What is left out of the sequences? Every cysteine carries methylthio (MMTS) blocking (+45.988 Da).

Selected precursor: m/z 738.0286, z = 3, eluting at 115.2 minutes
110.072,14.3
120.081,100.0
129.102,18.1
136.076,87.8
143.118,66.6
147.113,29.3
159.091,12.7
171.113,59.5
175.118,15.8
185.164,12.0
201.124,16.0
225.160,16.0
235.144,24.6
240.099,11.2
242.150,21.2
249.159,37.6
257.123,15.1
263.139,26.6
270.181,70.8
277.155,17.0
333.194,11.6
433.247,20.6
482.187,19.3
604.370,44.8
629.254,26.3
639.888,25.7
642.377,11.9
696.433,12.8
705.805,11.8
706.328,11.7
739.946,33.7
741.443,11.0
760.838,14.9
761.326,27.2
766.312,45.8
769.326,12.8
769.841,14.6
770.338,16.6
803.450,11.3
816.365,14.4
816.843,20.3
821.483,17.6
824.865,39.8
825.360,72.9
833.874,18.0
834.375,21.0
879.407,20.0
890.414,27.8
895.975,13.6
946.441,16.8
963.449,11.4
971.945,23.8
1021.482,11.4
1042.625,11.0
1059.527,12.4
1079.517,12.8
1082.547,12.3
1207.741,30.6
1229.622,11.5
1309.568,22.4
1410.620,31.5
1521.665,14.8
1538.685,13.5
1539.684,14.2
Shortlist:
1) GLVYIQQTDDSLIHFCWK | 99%
Modified residues: only the fixed ones
Calculated monoisotopic mass: 2211.0493 Da
Mass error: +6.6 ppm
Matched intensity: 74%
Cleavages seen: 14 of 17
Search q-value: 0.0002
Residues whose order the peaks leave open: G1-L2, S11-L12
Peak annotations: 110.07 imm. H, 120.08 imm. F, 129.10 y1-H2O, 136.08 imm. Y, 143.12 a2, 147.11 y1, 159.09 imm. W, 171.11 b2, 201.12 internal SL, 235.14 internal VY-CO, 242.15 internal IQ, 249.16 internal YI-CO, 257.12 internal QQ, 263.14 internal VY, 270.18 b3, 277.16 internal YI, 333.19 y2, 433.25 b4, 482.19 y3, 629.25 y4, 705.81 y11++, 760.84 y12-H2O++, 761.33 y12-NH3++, 766.31 y5, 769.84 y12++, 770.34 y12++ M+1, 824.87 y13-H2O++, 825.36 y13-NH3++, 833.87 y13++, 834.38 y13++ M+1, 879.41 y6, 890.41 y14++, 971.95 y15++, 1021.48 y16++, 1079.52 y8, 1309.57 y10, 1410.62 y11, 1521.67 y12-NH3, 1538.69 y12, 1539.68 y12 M+1

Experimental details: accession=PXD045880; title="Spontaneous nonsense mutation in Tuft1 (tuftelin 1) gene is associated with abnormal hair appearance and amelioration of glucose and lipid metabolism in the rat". The sample is from Rattus norvegicus. Sample details: strain: BXH6 recombinant inbred; material: liver; genotype: wild type. enzyme=trypsin. For these measurements the instrument was Orbitrap Exploris 480 and fragmentation was done by HCD.